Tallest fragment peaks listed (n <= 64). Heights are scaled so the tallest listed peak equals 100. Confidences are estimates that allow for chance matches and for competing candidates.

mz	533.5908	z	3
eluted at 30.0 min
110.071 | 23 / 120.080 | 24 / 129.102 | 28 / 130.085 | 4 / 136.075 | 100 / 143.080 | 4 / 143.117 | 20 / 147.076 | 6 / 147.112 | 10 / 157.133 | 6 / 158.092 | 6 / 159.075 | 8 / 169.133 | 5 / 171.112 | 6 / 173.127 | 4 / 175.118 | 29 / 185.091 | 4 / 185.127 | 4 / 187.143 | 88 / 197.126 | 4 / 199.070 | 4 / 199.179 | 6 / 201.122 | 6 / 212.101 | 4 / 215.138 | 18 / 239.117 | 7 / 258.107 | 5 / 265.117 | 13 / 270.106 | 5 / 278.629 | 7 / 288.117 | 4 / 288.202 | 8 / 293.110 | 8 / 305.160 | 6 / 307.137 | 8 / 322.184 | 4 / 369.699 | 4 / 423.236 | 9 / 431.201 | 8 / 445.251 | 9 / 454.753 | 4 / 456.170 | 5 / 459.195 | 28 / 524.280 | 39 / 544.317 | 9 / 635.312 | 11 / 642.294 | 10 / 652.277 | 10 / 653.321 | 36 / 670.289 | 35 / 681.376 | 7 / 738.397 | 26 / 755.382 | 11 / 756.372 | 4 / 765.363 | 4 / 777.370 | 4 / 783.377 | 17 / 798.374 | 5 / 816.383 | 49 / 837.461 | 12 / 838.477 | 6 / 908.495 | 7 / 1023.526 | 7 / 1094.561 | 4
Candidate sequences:
  HTGYPGGIYETTFR	0.99
Chemical formula: C73H103N19O22
Theoretical neutral mass: 1597.7525 Da
Precursor mass error: -1.2 ppm
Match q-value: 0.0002
Precursor neutral mass: 1597.751 Da
Annotation:
- 110.071: Imm-H
- 120.080: Imm-F
- 136.075: Imm-Y
- 143.117: int(GI-28)
- 158.092: y1-17
- 159.075: int(TG)
- 171.112: int(GI)
- 175.118: y1
- 212.101: int(PGG)
- 239.117: b2
- 265.117: int(YE-28)
- 278.629: b5^2
- 293.110: int(YE)
- 305.160: y2-17
- 307.137: b6^2
- 322.184: y2
- 423.236: y3
- 431.201: a4
- 459.195: b4
- 524.280: y4
- 635.312: y5-18
- 642.294: a7
- 652.277: b7-18
- 653.321: y5
- 670.289: b7
- 755.382: a8
- 765.363: b8-18
- 783.377: b8
- 798.374: y6-18
- 816.383: y6
Likely co-fragmented peptide: TIESAADAVGHVAAGAR (3+), giving b2 215.138, y5 445.251, y6 544.317, y7 681.376, y8 738.397, y9 837.461, y10 908.495, y11 1023.526, y12 1094.561

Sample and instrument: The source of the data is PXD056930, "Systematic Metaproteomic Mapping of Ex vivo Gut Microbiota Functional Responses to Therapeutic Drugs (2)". Experimental condition: organism: human gut metagenome; material: feces (ex vivo cultured gut microbiota). The protease here was trypsin. Spectra were recorded on Orbitrap Exploris 480 using HCD fragmentation.